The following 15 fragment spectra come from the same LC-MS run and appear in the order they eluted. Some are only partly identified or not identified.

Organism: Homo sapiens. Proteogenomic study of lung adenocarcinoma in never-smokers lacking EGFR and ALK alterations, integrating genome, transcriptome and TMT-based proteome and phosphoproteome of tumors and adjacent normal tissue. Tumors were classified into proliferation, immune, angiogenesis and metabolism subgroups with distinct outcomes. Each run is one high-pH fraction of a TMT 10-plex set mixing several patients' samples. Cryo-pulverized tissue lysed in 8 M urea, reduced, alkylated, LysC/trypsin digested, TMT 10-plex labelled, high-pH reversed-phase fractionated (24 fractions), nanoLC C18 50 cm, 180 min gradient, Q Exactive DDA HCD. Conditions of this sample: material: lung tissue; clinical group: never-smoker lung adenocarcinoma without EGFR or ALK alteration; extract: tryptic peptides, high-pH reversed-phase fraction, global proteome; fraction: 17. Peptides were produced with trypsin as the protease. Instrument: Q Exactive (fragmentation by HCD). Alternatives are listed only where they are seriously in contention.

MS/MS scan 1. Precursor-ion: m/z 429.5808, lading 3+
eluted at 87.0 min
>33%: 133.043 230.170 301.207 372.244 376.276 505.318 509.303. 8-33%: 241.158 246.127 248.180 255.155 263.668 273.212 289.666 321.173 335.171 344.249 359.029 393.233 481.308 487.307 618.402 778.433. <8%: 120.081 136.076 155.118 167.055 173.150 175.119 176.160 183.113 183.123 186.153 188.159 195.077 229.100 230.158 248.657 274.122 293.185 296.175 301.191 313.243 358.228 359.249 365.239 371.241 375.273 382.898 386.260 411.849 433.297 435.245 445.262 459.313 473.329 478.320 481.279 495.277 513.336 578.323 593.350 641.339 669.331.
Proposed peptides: {"[+229.1629]-AAHC[+57.0215]LEK[+229.1629]": "99%"}
Modifications: a TMT 6/10/11-plex tag on the N-terminus, carbamidomethylation on C4 and a TMT 6/10/11-plex tag on K7
Protein: Plasminogen (PLG, P00747)
Specificity: one end was not made by the enzyme
Annotated peaks: 372.24 b2, 230.17 tag ion, 376.28 y1, 505.32 y2, 509.30 b3, 133.04 imm(C(cam)), 301.21 b1, 618.40 y3, 481.31 a3, 344.25 a2, 255.16 b3²⁺, 246.13 internal-C[+57.0215]L-CO, 487.31 y2-H2O, 335.17 b4²⁺, 778.43 y4, 273.21 a1, 301.19 y3-NH3²⁺, 359.25 y1-NH3, 274.12 internal-C[+57.0215]L, 669.33 b4, 641.34 a4

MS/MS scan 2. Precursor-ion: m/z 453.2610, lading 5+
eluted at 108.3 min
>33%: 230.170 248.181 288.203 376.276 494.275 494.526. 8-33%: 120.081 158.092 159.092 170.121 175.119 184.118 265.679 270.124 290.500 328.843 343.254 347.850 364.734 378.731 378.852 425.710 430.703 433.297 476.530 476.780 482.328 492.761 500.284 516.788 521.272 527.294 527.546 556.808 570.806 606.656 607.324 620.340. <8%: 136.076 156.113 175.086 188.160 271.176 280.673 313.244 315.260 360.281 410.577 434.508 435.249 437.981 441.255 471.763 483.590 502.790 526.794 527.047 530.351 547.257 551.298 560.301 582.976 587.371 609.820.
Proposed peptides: {"[+229.1629]-LRQEFESERK[+229.1629]PDLR selected as M+1": "99%"}
Modifications: a TMT 6/10/11-plex tag on the N-terminus and a TMT 6/10/11-plex tag on K10
Protein: Rho GTPase-activating protein 30 (ARHGAP30, Q7Z6I6)
Annotated peaks: 288.20 y2, 230.17 tag ion, 175.12 y1, 516.79 b6²⁺, 120.08 imm(F), 378.73 b4²⁺, 482.33 b2-NH3, 158.09 y1-NH3, 343.25 b1, 500.28 y4, 560.30 b7²⁺, 551.30 b7-H2O²⁺, 315.26 a1, 271.18 y2-NH3, 410.58 y8³⁺

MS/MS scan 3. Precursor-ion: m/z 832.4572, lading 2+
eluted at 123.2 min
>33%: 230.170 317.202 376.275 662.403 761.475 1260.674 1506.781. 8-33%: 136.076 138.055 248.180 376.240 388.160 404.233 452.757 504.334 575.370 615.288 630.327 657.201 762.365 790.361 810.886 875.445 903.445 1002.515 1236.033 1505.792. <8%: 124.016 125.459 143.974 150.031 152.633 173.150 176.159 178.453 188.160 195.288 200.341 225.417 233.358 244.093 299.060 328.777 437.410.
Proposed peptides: {"[+229.1629]-SSPEC[+57.0215]LVSAQK[+229.1629]": "99%"}
Modifications: a TMT 6/10/11-plex tag on the N-terminus, carbamidomethylation on C5 and a TMT 6/10/11-plex tag on K11
Protein: Nuclear mitotic apparatus protein 1 (NUMA1, Q14980)
Specificity: one end was not made by the enzyme
Annotated peaks: 230.17 tag ion, 376.28 y1, 1260.67 y9, 317.20 b1, 662.40 y4, 761.48 y5, 1002.52 b7, 504.33 y2, 404.23 b2, 376.24 a2, 790.36 b5, 575.37 y3, 903.45 b6, 630.33 b4, 762.37 a5, 875.45 a6

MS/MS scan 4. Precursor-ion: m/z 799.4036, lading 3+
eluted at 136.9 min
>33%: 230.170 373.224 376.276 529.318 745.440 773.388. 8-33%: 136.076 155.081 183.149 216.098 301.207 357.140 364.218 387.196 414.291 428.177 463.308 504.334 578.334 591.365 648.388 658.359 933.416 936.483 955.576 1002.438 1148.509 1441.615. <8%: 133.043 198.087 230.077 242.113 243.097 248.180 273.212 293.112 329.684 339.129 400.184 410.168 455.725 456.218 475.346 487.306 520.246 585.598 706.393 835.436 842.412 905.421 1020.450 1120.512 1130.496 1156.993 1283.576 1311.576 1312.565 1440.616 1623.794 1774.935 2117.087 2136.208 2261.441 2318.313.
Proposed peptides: {"[+229.1629]-AIDEDC[+57.0215]SQYEPIPGSQK[+229.1629] selected as M+1": "99%"}
Modifications: a TMT 6/10/11-plex tag on the N-terminus, carbamidomethylation on C6 and a TMT 6/10/11-plex tag on K17
Protein: Complement component C8 alpha chain (C8A, P07357)
Annotated peaks: 745.44 y5, 230.17 tag ion, 773.39 b5, 373.22 y5²⁺, 376.28 y1, 529.32 b3, 136.08 imm(Y), 955.58 y7, 1148.51 b8, 648.39 y4, 658.36 b4, 414.29 b2, 933.42 b6, 591.37 y3, 504.33 y2, 1002.44 b7-H2O, 364.22 y5-H2O²⁺, 301.21 b1, 155.08 internal-PG, 1441.62 b10 M+1, 216.10 internal-SQ, 905.42 a6, 1120.51 a8, 1130.50 b8-H2O, 1440.62 b10, 242.11 internal-PGS, 1020.45 b7, 133.04 imm(C(cam)), 1283.58 a9, 273.21 a1, 1311.58 b9, 293.11 internal-YE, 487.31 y2-NH3, 198.09 internal-SQ-H2O

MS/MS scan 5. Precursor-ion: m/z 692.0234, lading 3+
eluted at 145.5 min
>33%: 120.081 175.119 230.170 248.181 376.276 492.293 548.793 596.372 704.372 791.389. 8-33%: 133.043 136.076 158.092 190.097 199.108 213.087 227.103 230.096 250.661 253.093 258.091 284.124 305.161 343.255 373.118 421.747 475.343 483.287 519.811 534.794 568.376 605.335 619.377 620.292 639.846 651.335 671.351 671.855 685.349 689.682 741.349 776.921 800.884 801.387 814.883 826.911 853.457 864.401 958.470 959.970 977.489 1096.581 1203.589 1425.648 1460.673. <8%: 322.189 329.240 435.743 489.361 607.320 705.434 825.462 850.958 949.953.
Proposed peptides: {"[+229.1629]-GGRLPC[+57.0215]PELC[+57.0215]PDAVFR selected as M+1": "99%"}
Modifications: a TMT 6/10/11-plex tag on the N-terminus, carbamidomethylation on C6 and carbamidomethylation on C10
Protein: Tyrosine-protein kinase Fes/Fps (FES, P07332)
Annotated peaks: 230.17 tag ion, 492.29 y4, 120.08 imm(F), 791.39 b12²⁺, 596.37 b4-NH3, 175.12 y1, 548.79 b8²⁺, 704.37 y6, 1203.59 y10, 483.29 b3-NH3, 685.35 b10²⁺, 305.16 y2-NH3, 605.34 b9²⁺, 826.91 b13²⁺, 1460.67 y12, 853.46 b6-NH3, 158.09 y1-NH3, 213.09 internal-PD, 864.40 y7, 250.66 b3²⁺, 258.09 internal-PC[+57.0215], 133.04 imm(C(cam)), 977.49 y8, 284.12 internal-PDA, 227.10 internal-PE, 373.12 internal-C[+57.0215]PD, 230.10 internal-PC[+57.0215]-CO, 199.11 internal-PE-CO, 1096.58 b8, 322.19 y2, 607.32 y5, 435.74 b6²⁺

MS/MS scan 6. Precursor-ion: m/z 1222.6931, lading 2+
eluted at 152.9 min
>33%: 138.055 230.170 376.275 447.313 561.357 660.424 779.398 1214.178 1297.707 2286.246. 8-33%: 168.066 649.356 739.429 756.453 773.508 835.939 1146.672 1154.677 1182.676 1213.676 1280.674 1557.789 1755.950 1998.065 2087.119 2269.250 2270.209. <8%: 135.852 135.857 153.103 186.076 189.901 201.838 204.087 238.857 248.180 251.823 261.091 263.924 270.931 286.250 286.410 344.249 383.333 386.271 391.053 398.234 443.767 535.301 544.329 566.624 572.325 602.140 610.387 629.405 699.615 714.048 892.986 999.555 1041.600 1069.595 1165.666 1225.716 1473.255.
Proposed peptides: {"[+229.1629]-RLQEQNAIDMEIIVNAK[+229.1629] selected as M+1": "99%"}
Modifications: a TMT 6/10/11-plex tag on the N-terminus and a TMT 6/10/11-plex tag on K17
Protein: UTP--glucose-1-phosphate uridylyltransferase (UGP2, Q16851)
Annotated peaks: 1297.71 b9, 230.17 tag ion, 561.36 y3, 376.28 y1, 1214.18 p-NH3²⁺ M+1, 660.42 y4, 779.40 b11²⁺, 447.31 y2, 1146.67 y8, 649.36 b9²⁺, 1213.68 p-NH3²⁺, 1280.67 b9-NH3, 756.45 b4, 835.94 b12²⁺, 1182.68 b8, 1557.79 b11, 773.51 y5, 739.43 b4-NH3, 1154.68 a8, 386.27 b1, 544.33 y3-NH3, 1041.60 a7, 1069.60 b7, 610.39 b3-NH3, 261.09 internal-ME

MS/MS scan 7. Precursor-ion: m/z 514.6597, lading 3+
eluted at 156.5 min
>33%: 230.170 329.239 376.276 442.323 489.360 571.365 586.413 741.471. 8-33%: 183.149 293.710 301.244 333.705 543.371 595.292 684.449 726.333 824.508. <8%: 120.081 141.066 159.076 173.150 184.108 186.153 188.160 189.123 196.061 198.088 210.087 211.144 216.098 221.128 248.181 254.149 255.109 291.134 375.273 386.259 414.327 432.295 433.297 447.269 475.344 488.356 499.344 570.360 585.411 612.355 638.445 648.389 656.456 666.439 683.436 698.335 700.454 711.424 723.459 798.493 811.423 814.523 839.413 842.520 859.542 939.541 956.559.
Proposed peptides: {"[+229.1629]-VIELGTNPLK[+229.1629]": "99%"}
Modifications: a TMT 6/10/11-plex tag on the N-terminus and a TMT 6/10/11-plex tag on K10
Protein: Decorin (DCN, P07585)
Specificity: one end was not made by the enzyme
Annotated peaks: 376.28 y1, 571.37 b3, 586.41 y3, 230.17 tag ion, 489.36 y2, 329.24 b1, 442.32 b2, 741.47 b5, 684.45 b4, 293.71 y3²⁺, 301.24 a1, 183.15 internal-PL-CO, 824.51 b6-H2O, 543.37 a3, 842.52 b6, 141.07 internal-GT-H2O, 814.52 a6, 956.56 b7, 656.46 a4, 700.45 y4, 414.33 a2, 666.44 b4-H2O, 159.08 internal-GT, 211.14 internal-PL, 723.46 b5-H2O, 198.09 internal-TN-H2O, 939.54 b7-NH3, 216.10 internal-TN

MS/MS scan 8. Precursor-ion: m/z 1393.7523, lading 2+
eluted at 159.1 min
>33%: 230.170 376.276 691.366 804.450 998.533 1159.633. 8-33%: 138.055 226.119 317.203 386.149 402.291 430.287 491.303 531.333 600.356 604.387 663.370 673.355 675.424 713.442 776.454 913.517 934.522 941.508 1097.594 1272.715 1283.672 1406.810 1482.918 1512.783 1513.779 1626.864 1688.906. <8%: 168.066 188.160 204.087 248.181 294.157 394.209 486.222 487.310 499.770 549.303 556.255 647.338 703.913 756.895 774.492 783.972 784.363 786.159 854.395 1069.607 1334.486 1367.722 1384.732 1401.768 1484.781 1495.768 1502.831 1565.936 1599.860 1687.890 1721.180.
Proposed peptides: {"[+229.1629]-SITC[+57.0215]IHGVWTQ[+0.9840]LPQC[+57.0215]VAIDK[+229.1629] selected as M+1": "75%", "[+229.1629]-SITC[+57.0215]IHGVWTQLPQC[+57.0215]VAIDK[+229.1629] selected as M+2": "15%"}
Protein: Complement factor H (CFH, P08603)
Annotated peaks for the leading candidate: 376.28 y1, 230.17 tag ion, 691.37 b4, 1159.63 y8, 804.45 b5, 998.53 b7, 675.42 y4, 941.51 b6, 491.30 y2, 1097.59 b8, 776.45 a5, 317.20 b1, 913.52 a6, 531.33 b3, 604.39 y3, 663.37 a4, 430.29 b2, 386.15 internal-PQC[+57.0215], 1513.78 b11, 1626.86 b12, 226.12 internal-PQ, 934.52 y6, 402.29 a2, 1272.72 y9, 673.36 b4-H2O, 1688.91 y12, 1283.67 b9, 1069.61 a8, 556.26 internal-PQC[+57.0215]VA, 1502.83 y11, 1495.77 b11-H2O, 294.16 internal-HGV, 774.49 y5, 1484.78 y11-H2O, 1384.73 b10, 1401.77 y10

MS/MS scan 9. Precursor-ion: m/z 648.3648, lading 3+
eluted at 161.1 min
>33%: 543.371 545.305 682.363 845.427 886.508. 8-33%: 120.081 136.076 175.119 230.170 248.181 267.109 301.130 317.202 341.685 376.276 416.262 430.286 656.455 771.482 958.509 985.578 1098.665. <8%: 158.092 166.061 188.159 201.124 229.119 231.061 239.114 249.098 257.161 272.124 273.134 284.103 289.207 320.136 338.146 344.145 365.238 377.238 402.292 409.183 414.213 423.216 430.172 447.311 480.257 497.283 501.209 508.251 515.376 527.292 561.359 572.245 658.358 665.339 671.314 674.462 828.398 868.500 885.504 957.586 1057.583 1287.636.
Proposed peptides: {"[+229.1629]-SLLIDDVIYHEAAVR": "99%"}
Modifications: a TMT 6/10/11-plex tag on the N-terminus
Protein: Stalled ribosome sensor GCN1 (GCN1, Q92616)
Specificity: one end was not made by the enzyme
Annotated peaks: 886.51 b6, 543.37 b3, 845.43 y7, 682.36 y6, 545.31 y5, 430.29 b2, 230.17 tag ion, 416.26 y4, 985.58 b7, 341.69 y6²⁺, 175.12 y1, 771.48 b5, 656.46 b4, 136.08 imm(Y), 301.13 internal-YH, 958.51 y8, 317.20 b1, 267.11 internal-HE, 1098.67 b8, 430.17 internal-YHE, 402.29 a2, 515.38 a3, 957.59 a7, 229.12 internal-ID, 409.18 internal-HEAA, 158.09 y1-NH3, 344.15 internal-IDD, 423.22 y7²⁺, 1287.64 y11, 231.06 internal-DD, 527.29 y5-H2O, 257.16 y2-NH3, 338.15 internal-HEA, 665.34 y6-NH3, 273.13 internal-YH-CO, 1057.58 y9, 249.10 internal-HE-H2O, 501.21 internal-YHEA, 320.14 internal-HEA-H2O, 272.12 internal-EAA, 289.21 a1, 414.21 y7-H2O²⁺, 201.12 internal-ID-CO, 828.40 y7-NH3, 239.11 internal-HE-CO, 868.50 b6-H2O

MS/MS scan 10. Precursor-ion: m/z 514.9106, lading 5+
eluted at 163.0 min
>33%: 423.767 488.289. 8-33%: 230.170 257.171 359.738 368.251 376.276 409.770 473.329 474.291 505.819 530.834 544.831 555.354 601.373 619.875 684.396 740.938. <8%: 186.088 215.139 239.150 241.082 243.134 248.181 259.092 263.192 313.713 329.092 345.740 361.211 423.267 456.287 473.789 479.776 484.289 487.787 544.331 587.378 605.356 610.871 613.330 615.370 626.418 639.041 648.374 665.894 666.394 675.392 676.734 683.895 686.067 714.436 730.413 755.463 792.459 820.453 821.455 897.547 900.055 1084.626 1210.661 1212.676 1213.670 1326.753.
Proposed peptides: {"[+229.1629]-MK[+229.1629]QEILEEVVRELHK[+229.1629] selected as M+2": "99%"}
Modifications: a TMT 6/10/11-plex tag on the N-terminus, a TMT 6/10/11-plex tag on K2 and a TMT 6/10/11-plex tag on K15
Protein: Ena/VASP-like protein (EVL, Q9UI08)
Annotated peaks: 488.29 b4²⁺, 423.77 b3²⁺, 376.28 y1, 544.83 b5²⁺, 230.17 tag ion, 684.40 y9²⁺, 359.74 b2²⁺, 619.88 y8²⁺, 555.35 y7²⁺, 740.94 y10²⁺, 601.37 b6²⁺, 505.82 y6²⁺, 257.17 y2²⁺, 666.39 b7²⁺ M+1, 675.39 y9-H2O²⁺, 665.89 b7²⁺, 610.87 y8-H2O²⁺, 648.37 b12³⁺, 730.41 b8²⁺, 626.42 y3, 615.37 internal-K[+229.1629]QE, 241.08 internal-EE-H2O, 605.36 b11³⁺, 215.14 internal-EI-CO, 755.46 y4, 361.21 b1, 243.13 internal-EI, 313.71 y3²⁺, 479.78 b4-NH3²⁺, 484.29 internal-EVVR, 456.29 y5²⁺, 259.09 internal-EE, 686.07 b13³⁺

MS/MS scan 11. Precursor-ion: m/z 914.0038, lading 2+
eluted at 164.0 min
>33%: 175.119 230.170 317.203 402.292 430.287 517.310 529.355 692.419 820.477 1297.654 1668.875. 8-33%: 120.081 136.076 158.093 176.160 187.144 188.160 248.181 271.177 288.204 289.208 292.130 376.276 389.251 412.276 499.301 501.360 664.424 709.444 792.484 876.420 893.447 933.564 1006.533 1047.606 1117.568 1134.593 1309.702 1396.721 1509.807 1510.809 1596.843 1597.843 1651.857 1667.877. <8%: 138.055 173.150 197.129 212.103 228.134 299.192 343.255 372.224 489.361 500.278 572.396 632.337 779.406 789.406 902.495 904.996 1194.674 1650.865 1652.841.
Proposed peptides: {"[+229.1629]-SLVYQLNFDQTLR selected as M+1": "99%"}
Modifications: a TMT 6/10/11-plex tag on the N-terminus
Protein: Alpha-1,6-mannosyl-glycoprotein 2-beta-N-acetylglucosaminyltransferase (MGAT2, Q10469)
Annotated peaks: 517.31 y4, 430.29 b2, 230.17 tag ion, 529.36 b3, 317.20 b1, 175.12 y1, 820.48 b5, 692.42 b4, 1297.65 y10, 402.29 a2, 289.21 a1, 501.36 a3, 1396.72 y11, 1006.53 y8, 933.56 b6, 136.08 imm(Y), 499.30 y4-H2O, 1134.59 y9, 292.13 internal-YQ, 1047.61 b7, 893.45 y7, 1309.70 b9, 412.28 b2-H2O, 158.09 y1-NH3, 1510.81 y12 M+1, 288.20 y2, 120.08 imm(F), 271.18 y2-NH3, 664.42 a4, 792.48 a5, 1117.57 y9-NH3, 1509.81 y12, 389.25 y3, 876.42 y7-NH3, 779.41 y6, 500.28 y4-NH3, 905.00 p-NH3²⁺, 228.13 internal-LN, 1194.67 b8, 372.22 y3-NH3, 632.34 y5

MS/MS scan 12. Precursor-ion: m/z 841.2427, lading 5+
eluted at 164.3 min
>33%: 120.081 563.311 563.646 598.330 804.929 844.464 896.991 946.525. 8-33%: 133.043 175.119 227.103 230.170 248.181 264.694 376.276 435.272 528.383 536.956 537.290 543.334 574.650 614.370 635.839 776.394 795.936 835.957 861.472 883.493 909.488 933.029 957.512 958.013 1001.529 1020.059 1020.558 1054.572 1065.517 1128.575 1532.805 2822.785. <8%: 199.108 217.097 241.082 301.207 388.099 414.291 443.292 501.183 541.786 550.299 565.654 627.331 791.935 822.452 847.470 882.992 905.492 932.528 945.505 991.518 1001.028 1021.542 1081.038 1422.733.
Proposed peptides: {"[+229.1629]-ALEATTEHIRQELAVFC[+57.0215]SPEPPAK[+229.1629]TSTPEDFIR selected as M+3": "99%"}
Modifications: a TMT 6/10/11-plex tag on the N-terminus, carbamidomethylation on C17 and a TMT 6/10/11-plex tag on K24
Protein: Talin-1 (TLN1, Q9Y490)
Annotated peaks: 844.46 y13²⁺, 896.99 b14²⁺, 563.65 y13³⁺ M+1, 946.53 b15²⁺, 563.31 y13³⁺, 120.08 imm(F), 598.33 b9²⁺, 804.93 b12²⁺, 861.47 b13²⁺, 795.94 y12²⁺, 958.01 y15²⁺ M+1, 230.17 tag ion, 435.27 y3, 574.65 b13³⁺, 537.29 b12³⁺ M+1, 957.51 y15²⁺, 536.96 b12³⁺, 1020.56 b16²⁺ M+1, 175.12 y1, 227.10 internal-PE, 776.39 y6, 543.33 b3, 1020.06 b16²⁺, 1001.53 y16²⁺ M+1, 1128.58 y27³⁺, 835.96 y13-NH3²⁺, 614.37 b4, 1065.52 y9, 133.04 imm(C(cam)), 541.79 b8²⁺, 945.51 b7, 550.30 y4, 199.11 internal-TP, 1001.03 y16²⁺, 414.29 b2, 1081.04 y17²⁺, 301.21 b1

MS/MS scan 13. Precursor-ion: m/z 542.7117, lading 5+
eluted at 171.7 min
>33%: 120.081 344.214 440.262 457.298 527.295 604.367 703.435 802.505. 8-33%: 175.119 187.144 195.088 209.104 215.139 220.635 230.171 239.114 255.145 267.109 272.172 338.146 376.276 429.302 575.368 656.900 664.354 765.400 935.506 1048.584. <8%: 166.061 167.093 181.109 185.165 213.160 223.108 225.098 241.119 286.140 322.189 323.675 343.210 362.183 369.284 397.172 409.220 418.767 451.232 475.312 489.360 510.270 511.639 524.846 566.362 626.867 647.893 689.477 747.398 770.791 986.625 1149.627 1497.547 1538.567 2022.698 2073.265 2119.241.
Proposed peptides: {"[+229.1629]-NLFVVLAHEIGHTLGLTHSPAPR selected as M+1": "99%"}
Modifications: a TMT 6/10/11-plex tag on the N-terminus
Protein: Matrix metalloproteinase-28 (MMP28, Q9H239)
Annotated peaks: 457.30 b2, 604.37 b3, 703.44 b4, 440.26 y4, 120.08 imm(F), 344.21 b1, 527.30 y5, 802.51 b5, 664.35 y6, 255.15 y2-NH3, 935.51 y9, 429.30 a2, 272.17 y2, 215.14 internal-TL, 209.10 internal-AH, 220.64 y4²⁺, 765.40 y7, 239.11 internal-HT, 175.12 y1, 338.15 internal-AHE, 267.11 internal-HE, 1048.58 y10, 187.14 internal-TL-CO, 195.09 internal-GH, 230.17 tag ion, 343.21 y3, 626.87 b9²⁺, 167.09 internal-GH-CO, 323.68 y6-H2O²⁺, 986.63 b7, 409.22 internal-IGHT, 213.16 internal-VL, 225.10 internal-HS, 510.27 y5-NH3, 185.17 internal-VL-CO, 322.19 internal-LAH, 451.23 internal-LAHE, 747.40 y7-H2O, 181.11 internal-AH-CO

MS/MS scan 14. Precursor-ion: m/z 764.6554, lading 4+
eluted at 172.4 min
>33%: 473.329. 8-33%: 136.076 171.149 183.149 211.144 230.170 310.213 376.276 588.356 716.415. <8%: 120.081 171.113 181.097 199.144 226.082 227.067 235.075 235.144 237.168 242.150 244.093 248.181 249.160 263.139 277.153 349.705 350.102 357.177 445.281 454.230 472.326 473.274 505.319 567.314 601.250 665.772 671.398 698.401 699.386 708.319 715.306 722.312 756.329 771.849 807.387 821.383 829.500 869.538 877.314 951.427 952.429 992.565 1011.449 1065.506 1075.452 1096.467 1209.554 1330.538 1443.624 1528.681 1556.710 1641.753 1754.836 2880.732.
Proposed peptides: {"VVSM[+15.9949]DENFHPLNELIPLVYIQDPK[+229.1629]": "90%"}
Modifications: oxidation on M4 and a TMT 6/10/11-plex tag on K24
Protein: Alpha-2-macroglobulin (A2M, P01023)
Annotated peaks: 473.33 y2, 211.14 internal-PL, 376.28 y1, 136.08 imm(Y), 183.15 internal-PL-CO, 230.17 tag ion, 310.21 internal-PLV, 171.15 a2, 588.36 y3, 716.42 y4, 249.16 internal-YI-CO, 237.17 y2²⁺, 244.09 internal-EN, 199.14 b2, 120.08 imm(F), 821.38 b14²⁺, 699.39 y4-NH3, 1075.45 b9, 357.18 internal-LNE, 1754.84 b15, 454.23 internal-PLNE, 1641.75 b14, 829.50 y5, 473.27 internal-PLVY, 226.08 internal-EN-H2O, 235.14 internal-VY-CO, 263.14 internal-VY, 277.15 internal-YI, 242.15 internal-IQ, 235.08 internal-SM[+15.9949], 349.71 y4-H2O²⁺, 992.57 y6, 1528.68 b13, 698.40 y4-H2O, 756.33 b13-NH3²⁺, 1011.45 b9-CH4SO, 567.31 internal-PLNEL, 350.10 internal-SM[+15.9949]D

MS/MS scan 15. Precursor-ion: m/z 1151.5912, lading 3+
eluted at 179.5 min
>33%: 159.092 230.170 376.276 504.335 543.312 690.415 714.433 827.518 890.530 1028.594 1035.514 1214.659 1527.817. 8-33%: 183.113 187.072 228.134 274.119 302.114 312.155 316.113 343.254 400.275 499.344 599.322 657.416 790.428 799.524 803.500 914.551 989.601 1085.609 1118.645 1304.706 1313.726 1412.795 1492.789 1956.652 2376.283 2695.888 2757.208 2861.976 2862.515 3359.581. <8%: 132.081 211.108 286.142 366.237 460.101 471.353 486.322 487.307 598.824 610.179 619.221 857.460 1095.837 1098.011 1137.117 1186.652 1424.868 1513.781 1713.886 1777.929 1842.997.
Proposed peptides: {"[+229.1629]-LGVGTGISNGEVVDWMDSTGEEVSLWQK[+229.1629] selected as M+1": "99%"}
Modifications: a TMT 6/10/11-plex tag on the N-terminus and a TMT 6/10/11-plex tag on K28
Protein: Synaptotagmin-like protein 4 (SYTL4, Q96C24)
Annotated peaks: 690.42 y3, 890.53 y5, 376.28 y1, 1214.66 b11, 159.09 imm(W), 504.34 y2, 827.52 b7, 230.17 tag ion, 1527.82 b14, 714.43 b6, 1028.59 b9, 1313.73 b12, 1412.80 b13, 499.34 b3, 1118.65 y7, 799.52 a7, 302.11 internal-DW, 1304.71 y9, 343.25 b1, 989.60 y6, 803.50 y4, 400.28 b2, 657.42 b5, 914.55 b8, 1492.79 y11, 316.11 internal-GEE, 187.07 internal-GE, 1085.61 b10, 274.12 internal-DW-CO, 486.32 y2-H2O, 1713.89 b15, 471.35 a3, 487.31 y2-NH3, 286.14 internal-GEV